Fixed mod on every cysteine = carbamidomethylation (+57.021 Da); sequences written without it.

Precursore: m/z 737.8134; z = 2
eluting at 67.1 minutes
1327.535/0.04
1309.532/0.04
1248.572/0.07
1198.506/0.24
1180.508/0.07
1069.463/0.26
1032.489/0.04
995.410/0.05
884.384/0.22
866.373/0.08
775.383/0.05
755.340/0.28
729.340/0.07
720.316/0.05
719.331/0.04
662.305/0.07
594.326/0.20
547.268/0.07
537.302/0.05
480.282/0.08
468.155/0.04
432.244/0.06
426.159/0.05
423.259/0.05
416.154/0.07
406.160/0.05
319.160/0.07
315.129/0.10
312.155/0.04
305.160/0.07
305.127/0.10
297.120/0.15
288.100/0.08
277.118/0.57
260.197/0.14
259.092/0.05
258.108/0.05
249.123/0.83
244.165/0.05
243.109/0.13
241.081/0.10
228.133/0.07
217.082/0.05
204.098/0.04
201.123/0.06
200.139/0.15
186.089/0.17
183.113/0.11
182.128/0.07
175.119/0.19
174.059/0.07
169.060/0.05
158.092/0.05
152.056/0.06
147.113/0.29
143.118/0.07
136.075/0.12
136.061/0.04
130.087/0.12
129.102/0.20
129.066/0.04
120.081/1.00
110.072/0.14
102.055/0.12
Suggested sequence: unknown
Observed mass: 1473.612 Da

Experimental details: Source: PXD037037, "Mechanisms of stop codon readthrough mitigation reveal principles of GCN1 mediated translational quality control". The study covers Caenorhabditis elegans and Homo sapiens. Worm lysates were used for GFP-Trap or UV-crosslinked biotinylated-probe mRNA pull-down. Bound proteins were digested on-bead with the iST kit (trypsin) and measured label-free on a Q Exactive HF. Proteolysis was carried out with trypsin. The instrument was Q Exactive HF, and the fragmentation method was HCD.